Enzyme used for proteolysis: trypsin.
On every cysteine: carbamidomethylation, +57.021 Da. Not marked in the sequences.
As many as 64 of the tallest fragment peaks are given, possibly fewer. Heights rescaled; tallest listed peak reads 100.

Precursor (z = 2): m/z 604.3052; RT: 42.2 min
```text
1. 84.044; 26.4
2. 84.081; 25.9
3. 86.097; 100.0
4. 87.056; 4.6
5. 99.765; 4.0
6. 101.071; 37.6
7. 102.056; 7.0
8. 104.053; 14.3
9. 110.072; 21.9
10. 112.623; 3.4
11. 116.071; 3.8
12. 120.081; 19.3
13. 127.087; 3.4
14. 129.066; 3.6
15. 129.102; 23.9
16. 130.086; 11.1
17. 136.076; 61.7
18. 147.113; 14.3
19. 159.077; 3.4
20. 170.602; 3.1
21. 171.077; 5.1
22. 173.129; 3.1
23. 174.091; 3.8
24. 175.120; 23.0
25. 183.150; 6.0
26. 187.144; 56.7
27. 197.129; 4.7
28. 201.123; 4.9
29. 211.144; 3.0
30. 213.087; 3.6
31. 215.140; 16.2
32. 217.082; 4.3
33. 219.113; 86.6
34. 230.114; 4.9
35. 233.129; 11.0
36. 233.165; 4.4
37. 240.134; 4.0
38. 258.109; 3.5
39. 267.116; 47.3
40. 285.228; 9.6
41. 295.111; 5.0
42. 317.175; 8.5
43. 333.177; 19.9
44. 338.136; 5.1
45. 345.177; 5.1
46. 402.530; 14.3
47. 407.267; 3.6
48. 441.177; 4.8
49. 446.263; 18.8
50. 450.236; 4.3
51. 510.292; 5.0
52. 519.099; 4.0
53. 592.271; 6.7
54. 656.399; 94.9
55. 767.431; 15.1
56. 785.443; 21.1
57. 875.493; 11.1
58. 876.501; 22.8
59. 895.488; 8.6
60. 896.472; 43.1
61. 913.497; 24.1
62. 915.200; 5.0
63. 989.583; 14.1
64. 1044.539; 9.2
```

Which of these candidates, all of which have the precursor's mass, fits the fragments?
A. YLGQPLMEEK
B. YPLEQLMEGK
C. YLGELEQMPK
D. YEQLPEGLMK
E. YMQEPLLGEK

The answer is E. Matched fragment ions of the b and y series: 2 for A, 3 for B, 2 for C, 2 for D and 8 for E.

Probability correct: 0.99
Ion assignments:
84.044 imm. E-H2O
84.081 imm. K-NH3
86.097 imm. L/I
101.071 imm. Q
102.056 imm. E
104.053 imm. M
129.102 y1-H2O+
130.086 y1-NH3+
136.076 imm. Y
147.113 y1+
183.150 int(PL-CO)
211.144 int(PL)
230.114 int(QE-CO)
258.109 int(QE)
267.116 a2+
295.111 b2+
333.177 y3+
446.263 y4+
510.292 int(PLLGE)
656.399 y6+
767.431 y7-H2O+
785.443 y7+
895.488 y8-H2O+
896.472 y8-NH3+
913.497 y8+
1044.539 y9+